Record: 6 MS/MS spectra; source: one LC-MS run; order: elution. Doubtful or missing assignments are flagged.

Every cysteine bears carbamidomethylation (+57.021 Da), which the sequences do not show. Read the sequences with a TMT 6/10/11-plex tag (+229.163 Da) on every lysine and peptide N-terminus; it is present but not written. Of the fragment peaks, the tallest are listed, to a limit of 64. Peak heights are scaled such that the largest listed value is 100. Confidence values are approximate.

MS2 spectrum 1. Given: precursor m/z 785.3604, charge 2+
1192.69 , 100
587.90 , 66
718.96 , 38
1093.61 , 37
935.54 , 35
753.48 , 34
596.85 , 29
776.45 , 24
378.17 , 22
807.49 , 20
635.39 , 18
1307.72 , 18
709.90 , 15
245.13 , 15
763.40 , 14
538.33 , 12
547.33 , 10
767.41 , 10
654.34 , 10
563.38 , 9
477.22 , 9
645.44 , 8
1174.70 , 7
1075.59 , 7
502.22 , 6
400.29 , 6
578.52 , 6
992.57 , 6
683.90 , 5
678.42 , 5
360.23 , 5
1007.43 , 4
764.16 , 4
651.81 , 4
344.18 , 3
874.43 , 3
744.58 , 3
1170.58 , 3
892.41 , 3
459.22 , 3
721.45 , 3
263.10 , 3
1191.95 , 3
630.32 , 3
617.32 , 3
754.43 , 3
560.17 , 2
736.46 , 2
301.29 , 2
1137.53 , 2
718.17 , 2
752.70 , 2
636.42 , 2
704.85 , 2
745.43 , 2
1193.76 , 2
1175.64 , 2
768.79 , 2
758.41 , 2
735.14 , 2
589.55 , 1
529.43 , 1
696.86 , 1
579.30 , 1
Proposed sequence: AVYDEQGTVDED
Reliability: 99%
PTMs: only the fixed ones | Precursor mass error: +1.1 ppm | Explained intensity: 56% | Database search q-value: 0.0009 | Taxon: Homo sapiens
Peak annotations:
1192.69 , 100 "b9"
587.90 , 66 "?"
718.96 , 38 "?"
1093.61 , 37 "b8"
935.54 , 35 "b6"
753.48 , 34 "?"
596.85 , 29 "?"
776.45 , 24 "prec-18(2+)"
378.17 , 22 "y3"
807.49 , 20 "b5"
635.39 , 18 "y6"
1307.72 , 18 "b10"
709.90 , 15 "?"
245.13 , 15 "y2-18"
763.40 , 14 "y7"
538.33 , 12 "?"
547.33 , 10 "?"
767.41 , 10 "?"
654.34 , 10 "?"
563.38 , 9 "b3"
477.22 , 9 "y4"
645.44 , 8 "?"
1174.70 , 7 "b9-18"
1075.59 , 7 "b8-18"
502.22 , 6 "?"
400.29 , 6 "b2"
578.52 , 6 "?"
992.57 , 6 "b7"
683.90 , 5 "?"
678.42 , 5 "b4"
360.23 , 5 "y3-18"
1007.43 , 4 "y9"
764.16 , 4 "?"
651.81 , 4 "?"
344.18 , 3 "?"
874.43 , 3 "y8-18"
744.58 , 3 "?"
1170.58 , 3 "y10"
892.41 , 3 "y8"
459.22 , 3 "y4-18"
721.45 , 3 "?"
263.10 , 3 "y2"
1191.95 , 3 "?"
630.32 , 3 "?"
617.32 , 3 "y6-18"
754.43 , 3 "?"
560.17 , 2 "?"
736.46 , 2 "?"
301.29 , 2 "b1"
1137.53 , 2 "?"
718.17 , 2 "?"
752.70 , 2 "?"
636.42 , 2 "y6 13C"
704.85 , 2 "?"
745.43 , 2 "?"
1193.76 , 2 "b9 13C"
1175.64 , 2 "?"
768.79 , 2 "?"
758.41 , 2 "?"
735.14 , 2 "?"
589.55 , 1 "?"
529.43 , 1 "?"
696.86 , 1 "?"
579.30 , 1 "?"

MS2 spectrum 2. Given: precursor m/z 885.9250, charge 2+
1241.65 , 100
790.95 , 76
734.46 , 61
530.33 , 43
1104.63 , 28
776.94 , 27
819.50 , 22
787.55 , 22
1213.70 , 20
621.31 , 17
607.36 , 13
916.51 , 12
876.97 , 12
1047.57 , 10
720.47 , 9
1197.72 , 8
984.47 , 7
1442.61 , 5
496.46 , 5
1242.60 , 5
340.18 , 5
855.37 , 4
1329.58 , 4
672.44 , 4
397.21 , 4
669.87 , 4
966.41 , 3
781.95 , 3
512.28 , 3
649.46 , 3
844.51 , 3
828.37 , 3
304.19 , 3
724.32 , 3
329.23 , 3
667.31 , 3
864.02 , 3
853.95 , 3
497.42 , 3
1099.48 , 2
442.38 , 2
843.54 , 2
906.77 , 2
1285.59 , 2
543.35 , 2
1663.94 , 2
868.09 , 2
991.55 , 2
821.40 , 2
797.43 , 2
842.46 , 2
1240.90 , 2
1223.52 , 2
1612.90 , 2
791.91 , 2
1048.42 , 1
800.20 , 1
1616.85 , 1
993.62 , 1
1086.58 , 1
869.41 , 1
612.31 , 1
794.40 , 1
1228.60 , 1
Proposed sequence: VLTEDEMGHPEIGD
Reliability: 99%
PTMs: only the fixed ones | Precursor mass error: +0.6 ppm | Explained intensity: 80% | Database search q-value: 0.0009 | Taxon: Homo sapiens
Peak annotations:
1241.65 , 100 "b9"
790.95 , 76 "b12(2+)"
734.46 , 61 "b11(2+)"
530.33 , 43 "y5"
1104.63 , 28 "b8"
776.94 , 27 "?"
819.50 , 22 "b13(2+)"
787.55 , 22 "b5"
1213.70 , 20 "a9"
621.31 , 17 "b9(2+)"
607.36 , 13 "?"
916.51 , 12 "b6"
876.97 , 12 "prec-18(2+)"
1047.57 , 10 "b7"
720.47 , 9 "?"
1197.72 , 8 "?"
984.47 , 7 "y9"
1442.61 , 5 "y13"
496.46 , 5 "?"
1242.60 , 5 "b9 13C"
340.18 , 5 "?"
855.37 , 4 "y8"
1329.58 , 4 "y12"
672.44 , 4 "b4"
397.21 , 4 "?"
669.87 , 4 "b10(2+)"
966.41 , 3 "y9-18"
781.95 , 3 "?"
512.28 , 3 "y5-18"
649.46 , 3 "y6-18"
844.51 , 3 "?"
828.37 , 3 "?"
304.19 , 3 "y3"
724.32 , 3 "y7"
329.23 , 3 "b1"
667.31 , 3 "y6"
864.02 , 3 "?"
853.95 , 3 "?"
497.42 , 3 "?"
1099.48 , 2 "y10"
442.38 , 2 "b2"
843.54 , 2 "?"
906.77 , 2 "?"
1285.59 , 2 "?"
543.35 , 2 "b3"
1663.94 , 2 "?"
868.09 , 2 "?"
991.55 , 2 "?"
821.40 , 2 "?"
797.43 , 2 "?"
842.46 , 2 "?"
1240.90 , 2 "?"
1223.52 , 2 "?"
1612.90 , 2 "?"
791.91 , 2 "?"
1048.42 , 1 "b7 13C"
800.20 , 1 "?"
1616.85 , 1 "?"
993.62 , 1 "?"
1086.58 , 1 "b8-18"
869.41 , 1 "?"
612.31 , 1 "?"
794.40 , 1 "?"
1228.60 , 1 "?"

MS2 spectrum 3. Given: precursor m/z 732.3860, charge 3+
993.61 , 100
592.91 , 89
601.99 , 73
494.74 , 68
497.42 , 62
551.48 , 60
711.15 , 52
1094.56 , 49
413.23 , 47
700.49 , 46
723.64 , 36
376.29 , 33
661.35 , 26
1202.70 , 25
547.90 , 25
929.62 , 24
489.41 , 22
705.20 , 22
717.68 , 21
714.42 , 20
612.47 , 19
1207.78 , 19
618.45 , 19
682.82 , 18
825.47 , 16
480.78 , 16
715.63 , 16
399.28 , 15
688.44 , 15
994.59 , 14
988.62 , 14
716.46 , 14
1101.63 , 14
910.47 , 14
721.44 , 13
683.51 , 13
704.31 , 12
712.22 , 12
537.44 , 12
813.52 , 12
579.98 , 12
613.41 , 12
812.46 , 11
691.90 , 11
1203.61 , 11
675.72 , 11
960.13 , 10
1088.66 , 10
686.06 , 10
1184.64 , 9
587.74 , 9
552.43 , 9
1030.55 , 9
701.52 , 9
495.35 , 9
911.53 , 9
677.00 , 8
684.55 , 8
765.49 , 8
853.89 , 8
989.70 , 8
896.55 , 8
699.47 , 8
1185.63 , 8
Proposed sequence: ICANHYITPMM[Oxidation]ELK
Reliability: 80%
Next best: ICANHYITPM[Oxidation]MELK (prob. 15%)
Taxon: Homo sapiens
Peak annotations under the best match:
993.61 , 100 "y6"
592.91 , 89 "b8-18(2+)"
601.99 , 73 "b8(2+)"
494.74 , 68 "b6(2+)"
497.42 , 62 "y6(2+)"
551.48 , 60 "b7(2+)"
711.15 , 52 "?"
1094.56 , 49 "y7"
413.23 , 47 "b5(2+)"
700.49 , 46 "?"
723.64 , 36 "?"
376.29 , 33 "y1"
661.35 , 26 "?"
1202.70 , 25 "b8"
547.90 , 25 "y7(2+)"
929.62 , 24 "?"
489.41 , 22 "y2"
705.20 , 22 "?"
717.68 , 21 "?"
714.42 , 20 "?"
612.47 , 19 "?"
1207.78 , 19 "y8"
618.45 , 19 "y3"
682.82 , 18 "?"
825.47 , 16 "b5"
480.78 , 16 "?"
715.63 , 16 "?"
399.28 , 15 "?"
688.44 , 15 "b4"
994.59 , 14 "y6 13C"
988.62 , 14 "b6"
716.46 , 14 "?"
1101.63 , 14 "b7"
910.47 , 14 "b13(2+)"
721.44 , 13 "?"
683.51 , 13 "?"
704.31 , 12 "?"
712.22 , 12 "?"
537.44 , 12 "?"
813.52 , 12 "?"
579.98 , 12 "?"
613.41 , 12 "?"
812.46 , 11 "?"
691.90 , 11 "?"
1203.61 , 11 "b8 13C"
675.72 , 11 "?"
960.13 , 10 "?"
1088.66 , 10 "?"
686.06 , 10 "y9(2+)"
1184.64 , 9 "b8-18"
587.74 , 9 "?"
552.43 , 9 "?"
1030.55 , 9 "?"
701.52 , 9 "?"
495.35 , 9 "?"
911.53 , 9 "?"
677.00 , 8 "?"
684.55 , 8 "?"
765.49 , 8 "y4"
853.89 , 8 "b12(2+)"
989.70 , 8 "b6 13C"
896.55 , 8 "y5"
699.47 , 8 "?"
1185.63 , 8 "?"

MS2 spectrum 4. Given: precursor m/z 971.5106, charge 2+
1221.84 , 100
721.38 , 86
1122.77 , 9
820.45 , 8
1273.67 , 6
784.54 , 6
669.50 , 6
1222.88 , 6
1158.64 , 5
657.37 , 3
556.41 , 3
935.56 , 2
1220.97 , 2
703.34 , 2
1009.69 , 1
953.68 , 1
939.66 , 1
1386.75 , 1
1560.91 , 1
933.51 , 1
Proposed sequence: NVLLDPQLVPGGGASEM[Oxidation]
Reliability: 90%
PTMs: oxidation on M17 | Precursor mass error: -0.7 ppm | Explained intensity: 96% | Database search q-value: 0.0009 | Taxon: Homo sapiens
Peak annotations:
1221.84 , 100 "b9"
721.38 , 86 "y8"
1122.77 , 9 "b8"
820.45 , 8 "y9"
1273.67 , 6 "y13"
784.54 , 6 "b5"
669.50 , 6 "b4"
1222.88 , 6 "b9 13C"
1158.64 , 5 "y12"
657.37 , 3 "?"
556.41 , 3 "b3"
935.56 , 2 "?"
1220.97 , 2 "?"
703.34 , 2 "y8-18"
1009.69 , 1 "b7"
953.68 , 1 "?"
939.66 , 1 "?"
1386.75 , 1 "y14"
1560.91 , 1 "b14"
933.51 , 1 "y10"

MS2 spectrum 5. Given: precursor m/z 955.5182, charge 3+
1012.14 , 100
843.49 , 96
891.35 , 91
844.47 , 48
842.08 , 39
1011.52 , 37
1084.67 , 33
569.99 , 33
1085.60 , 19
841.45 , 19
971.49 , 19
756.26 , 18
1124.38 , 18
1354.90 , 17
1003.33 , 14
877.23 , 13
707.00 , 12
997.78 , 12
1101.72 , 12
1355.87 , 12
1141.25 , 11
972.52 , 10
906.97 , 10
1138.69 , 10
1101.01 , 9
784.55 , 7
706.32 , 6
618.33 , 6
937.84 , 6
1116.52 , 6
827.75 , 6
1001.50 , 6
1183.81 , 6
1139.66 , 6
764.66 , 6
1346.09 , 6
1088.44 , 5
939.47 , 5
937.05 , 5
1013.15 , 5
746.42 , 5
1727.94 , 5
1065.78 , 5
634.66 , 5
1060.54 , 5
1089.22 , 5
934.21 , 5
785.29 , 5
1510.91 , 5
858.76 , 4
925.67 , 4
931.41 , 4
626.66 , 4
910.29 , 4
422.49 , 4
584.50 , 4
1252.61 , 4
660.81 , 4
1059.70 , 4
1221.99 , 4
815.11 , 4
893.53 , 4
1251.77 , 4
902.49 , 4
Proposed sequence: LRPEQLGDICVGNVLQPGAGAIMAR
Reliability: 99%
PTMs: only the fixed ones | Precursor mass error: -1.2 ppm | Explained intensity: 59% | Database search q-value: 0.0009 | Taxon: Homo sapiens
Peak annotations:
1012.14 , 100 "?"
843.49 , 96 "y9"
891.35 , 91 "b14(2+)"
844.47 , 48 "y9 13C"
842.08 , 39 "?"
1011.52 , 37 "b16(2+)"
1084.67 , 33 "y11"
569.99 , 33 "b8(2+)"
1085.60 , 19 "y11 13C"
841.45 , 19 "b13(2+)"
971.49 , 19 "y10"
756.26 , 18 "b11(2+)"
1124.38 , 18 "b19(2+)"
1354.90 , 17 "y14"
1003.33 , 14 "?"
877.23 , 13 "?"
707.00 , 12 "?"
997.78 , 12 "y20-18(2+)"
1101.72 , 12 "?"
1355.87 , 12 "y14 13C"
1141.25 , 11 "?"
972.52 , 10 "y10 13C"
906.97 , 10 "?"
1138.69 , 10 "b8"
1101.01 , 9 "?"
784.55 , 7 "b12(2+)"
706.32 , 6 "b10(2+)"
618.33 , 6 "y6"
937.84 , 6 "?"
1116.52 , 6 "?"
827.75 , 6 "?"
1001.50 , 6 "?"
1183.81 , 6 "?"
1139.66 , 6 "b8 13C"
764.66 , 6 "?"
1346.09 , 6 "?"
1088.44 , 5 "?"
939.47 , 5 "?"
937.05 , 5 "?"
1013.15 , 5 "?"
746.42 , 5 "y8"
1727.94 , 5 "?"
1065.78 , 5 "?"
634.66 , 5 "?"
1060.54 , 5 "?"
1089.22 , 5 "?"
934.21 , 5 "?"
785.29 , 5 "?"
1510.91 , 5 "b11"
858.76 , 4 "?"
925.67 , 4 "?"
931.41 , 4 "?"
626.66 , 4 "?"
910.29 , 4 "?"
422.49 , 4 "y9(2+)"
584.50 , 4 "?"
1252.61 , 4 "?"
660.81 , 4 "?"
1059.70 , 4 "?"
1221.99 , 4 "?"
815.11 , 4 "?"
893.53 , 4 "?"
1251.77 , 4 "b9"
902.49 , 4 "?"

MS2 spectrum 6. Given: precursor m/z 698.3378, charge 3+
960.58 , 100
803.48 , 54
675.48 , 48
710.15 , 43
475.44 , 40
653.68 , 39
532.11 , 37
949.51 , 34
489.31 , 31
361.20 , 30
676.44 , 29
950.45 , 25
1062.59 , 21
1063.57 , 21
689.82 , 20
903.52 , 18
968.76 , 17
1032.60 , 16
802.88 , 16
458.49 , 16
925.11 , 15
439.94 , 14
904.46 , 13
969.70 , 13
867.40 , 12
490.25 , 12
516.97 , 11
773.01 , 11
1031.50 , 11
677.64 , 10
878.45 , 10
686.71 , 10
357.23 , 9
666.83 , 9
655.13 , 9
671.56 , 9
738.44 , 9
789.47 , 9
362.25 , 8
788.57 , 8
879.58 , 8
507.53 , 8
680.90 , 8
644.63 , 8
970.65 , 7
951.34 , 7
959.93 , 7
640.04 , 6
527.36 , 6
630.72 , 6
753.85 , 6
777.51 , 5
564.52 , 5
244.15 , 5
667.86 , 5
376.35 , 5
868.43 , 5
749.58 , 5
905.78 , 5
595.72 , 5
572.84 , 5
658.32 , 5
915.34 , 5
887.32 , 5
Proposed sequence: M[Oxidation]T[Formyl]DQEAIQDLWQWR
Reliability: 85%
PTMs: oxidation on M1 and formylation on T2 | Precursor mass error: +1.4 ppm | Explained intensity: 47% | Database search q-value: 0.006 | Taxon: Homo sapiens
Peak annotations:
960.58 , 100 "?"
803.48 , 54 "?"
675.48 , 48 "y4"
710.15 , 43 "b10(2+)"
475.44 , 40 "b6(2+)"
653.68 , 39 "b9(2+)"
532.11 , 37 "b7(2+)"
949.51 , 34 "b6"
489.31 , 31 "y3"
361.20 , 30 "y2"
676.44 , 29 "?"
950.45 , 25 "b6 13C"
1062.59 , 21 "b7"
1063.57 , 21 "?"
689.82 , 20 "?"
903.52 , 18 "y6"
968.76 , 17 "?"
1032.60 , 16 "?"
802.88 , 16 "b11(2+)"
458.49 , 16 "?"
925.11 , 15 "?"
439.94 , 14 "b5(2+)"
904.46 , 13 "y6 13C"
969.70 , 13 "?"
867.40 , 12 "?"
490.25 , 12 "y3 13C"
516.97 , 11 "?"
773.01 , 11 "?"
1031.50 , 11 "y7"
677.64 , 10 "?"
878.45 , 10 "b5"
686.71 , 10 "?"
357.23 , 9 "?"
666.83 , 9 "?"
655.13 , 9 "?"
671.56 , 9 "?"
738.44 , 9 "?"
789.47 , 9 "?"
362.25 , 8 "y2 13C"
788.57 , 8 "y5"
879.58 , 8 "?"
507.53 , 8 "?"
680.90 , 8 "?"
644.63 , 8 "?"
970.65 , 7 "?"
951.34 , 7 "?"
959.93 , 7 "b13(2+)"
640.04 , 6 "?"
527.36 , 6 "?"
630.72 , 6 "?"
753.85 , 6 "?"
777.51 , 5 "?"
564.52 , 5 "?"
244.15 , 5 "?"
667.86 , 5 "?"
376.35 , 5 "?"
868.43 , 5 "?"
749.58 , 5 "?"
905.78 , 5 "?"
595.72 , 5 "?"
572.84 , 5 "y8(2+)"
658.32 , 5 "y4-17"
915.34 , 5 "?"
887.32 , 5 "?"

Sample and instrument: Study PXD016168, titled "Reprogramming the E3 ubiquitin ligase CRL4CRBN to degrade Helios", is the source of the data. The sample was prepared from Homo sapiens. The digest was prepared with trypsin. Fragmentation was carried out by CID, with Orbitrap Fusion Lumos as the instrument. Expect fragment mass errors of up to 0.5 m/z.